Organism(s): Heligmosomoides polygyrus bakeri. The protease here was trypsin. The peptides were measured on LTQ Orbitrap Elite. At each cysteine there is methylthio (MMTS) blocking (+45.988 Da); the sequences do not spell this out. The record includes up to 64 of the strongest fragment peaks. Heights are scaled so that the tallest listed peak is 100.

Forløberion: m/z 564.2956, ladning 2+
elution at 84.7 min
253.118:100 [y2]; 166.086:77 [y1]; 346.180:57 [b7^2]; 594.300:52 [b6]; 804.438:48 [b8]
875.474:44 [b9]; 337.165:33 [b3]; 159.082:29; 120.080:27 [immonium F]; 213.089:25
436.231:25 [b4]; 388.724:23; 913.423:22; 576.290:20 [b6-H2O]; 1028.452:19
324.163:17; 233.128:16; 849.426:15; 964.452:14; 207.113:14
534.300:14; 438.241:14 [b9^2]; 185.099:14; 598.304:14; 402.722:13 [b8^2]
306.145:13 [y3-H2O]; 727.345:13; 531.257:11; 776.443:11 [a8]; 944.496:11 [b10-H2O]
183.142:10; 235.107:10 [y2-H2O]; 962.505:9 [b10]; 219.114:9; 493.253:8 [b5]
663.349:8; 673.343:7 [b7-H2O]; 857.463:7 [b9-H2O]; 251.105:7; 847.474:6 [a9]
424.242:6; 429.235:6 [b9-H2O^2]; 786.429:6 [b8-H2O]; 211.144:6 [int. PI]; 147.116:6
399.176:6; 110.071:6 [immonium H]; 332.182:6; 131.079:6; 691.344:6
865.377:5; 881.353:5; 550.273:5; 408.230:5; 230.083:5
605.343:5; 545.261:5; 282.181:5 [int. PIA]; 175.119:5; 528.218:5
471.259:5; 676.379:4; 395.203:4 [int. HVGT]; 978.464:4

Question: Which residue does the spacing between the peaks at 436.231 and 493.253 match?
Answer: Taking the difference yields 57.022, in agreement with glycine (G), residue mass 57.021.

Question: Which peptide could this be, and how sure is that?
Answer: AQHVGTPIASF
Conf.: 0.99

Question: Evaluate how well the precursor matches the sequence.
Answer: By calculation the m/z is 564.2958, which means an error of -0.4 ppm.